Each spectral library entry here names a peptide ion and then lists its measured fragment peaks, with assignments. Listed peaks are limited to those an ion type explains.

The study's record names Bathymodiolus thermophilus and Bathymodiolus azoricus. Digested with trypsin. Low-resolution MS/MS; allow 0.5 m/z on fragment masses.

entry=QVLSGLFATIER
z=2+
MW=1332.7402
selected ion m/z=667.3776
Mass	RelativeIntensity	Annotation
304.36	2	y2
417.48	3	y3
468.41	3	b5-NH3
518.26	10	y4
581.38	7	b6-NH3
582.45	3	b6-NH3 isotope
589.35	14	y5
590.39	2	y5 isotope
658.58	100	prec-H2O++
728.51	4	b7-NH3
736.44	17	y6
737.54	5	y6 isotope
799.46	3	b8-NH3
849.59	3	y7
850.64	1	y7 isotope
906.55	6	y8
907.65	3	y8 isotope
993.62	9	y9
994.65	4	y9 isotope
1106.62	9	y10
1107.61	6	y10 isotope
ID confidence: 0.99

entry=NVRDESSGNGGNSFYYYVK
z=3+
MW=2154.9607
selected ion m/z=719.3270
Mass	RelativeIntensity	Annotation
409.33	21	y3
537.31	16	b11++
572.37	39	y4
585.51	31	b12-H2O++
594.27	21	b12++
629.00	41	b13-H2O++
637.98	40	b13++
701.28	38	b6
702.14	100	b14-H2O++
735.41	37	y5
736.40	12	y5 isotope
788.40	19	b7
793.04	15	b15++
845.42	11	b8
865.62	34	b16-H2O++
882.48	48	y6
883.58	13	y6 isotope
969.52	43	y7
970.62	16	y7 isotope
1005.66	34	b18++
1083.51	20	y8
1084.55	16	y8 isotope
1140.65	14	y9
1141.54	11	y9 isotope
1197.63	17	y10
1198.62	12	y10 isotope
ID confidence: 0.99